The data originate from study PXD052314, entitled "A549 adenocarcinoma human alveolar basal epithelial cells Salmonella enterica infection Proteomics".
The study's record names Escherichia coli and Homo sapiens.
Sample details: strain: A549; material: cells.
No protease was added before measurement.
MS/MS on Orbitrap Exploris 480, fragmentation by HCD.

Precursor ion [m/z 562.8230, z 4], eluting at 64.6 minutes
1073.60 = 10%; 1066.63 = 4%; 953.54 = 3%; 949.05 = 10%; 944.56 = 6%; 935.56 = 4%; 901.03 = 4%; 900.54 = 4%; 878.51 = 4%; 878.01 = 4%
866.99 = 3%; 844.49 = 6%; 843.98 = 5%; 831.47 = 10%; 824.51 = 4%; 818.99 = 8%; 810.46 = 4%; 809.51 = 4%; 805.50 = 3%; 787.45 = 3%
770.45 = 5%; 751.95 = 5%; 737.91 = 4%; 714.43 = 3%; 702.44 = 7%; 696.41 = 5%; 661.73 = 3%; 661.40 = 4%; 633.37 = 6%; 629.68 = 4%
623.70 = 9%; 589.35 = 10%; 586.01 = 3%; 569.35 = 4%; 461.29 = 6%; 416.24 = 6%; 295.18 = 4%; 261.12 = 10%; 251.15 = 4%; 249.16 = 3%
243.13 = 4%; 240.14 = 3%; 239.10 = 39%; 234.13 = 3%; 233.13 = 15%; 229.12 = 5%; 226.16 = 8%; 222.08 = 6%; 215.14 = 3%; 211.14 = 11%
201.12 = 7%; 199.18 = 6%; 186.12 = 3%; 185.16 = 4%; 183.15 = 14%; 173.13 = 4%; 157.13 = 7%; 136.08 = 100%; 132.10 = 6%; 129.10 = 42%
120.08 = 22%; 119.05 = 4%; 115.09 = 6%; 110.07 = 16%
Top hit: PLLHQIELEKPKPIPYIYG - secure, 99%
PTMs: none | Formula: C109H170N24O27 | Backbone bonds with an ion: 10 of 18 | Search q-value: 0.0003 | Protein: Glucose-6-phosphate 1-dehydrogenase (G6PD, P11413) | Protein positions: 467-485 | Observed mass: 2247.263 Da | Order not shown by the fragments: P1-L2, L3-H4, K10-I14, P15-Y16, Y18-G19
Explained peaks: 110.07: imm H, 136.08: imm Y, 183.15: a2, 211.14: b2, 215.14: internal IE-CO, 226.16: internal KP, 233.13: internal PY-CO, 239.10: y2, 243.13: internal IE, 251.15: internal LH, 261.12: internal PY, 295.18: b5 2+, 416.24: b7 2+, 461.29: b4, 589.35: b5, 696.41: internal PKPIPY, 702.44: b6, 818.99: b14 2+, 831.47: b7, 944.56: b8, 949.05: b16 2+, 1073.60: b9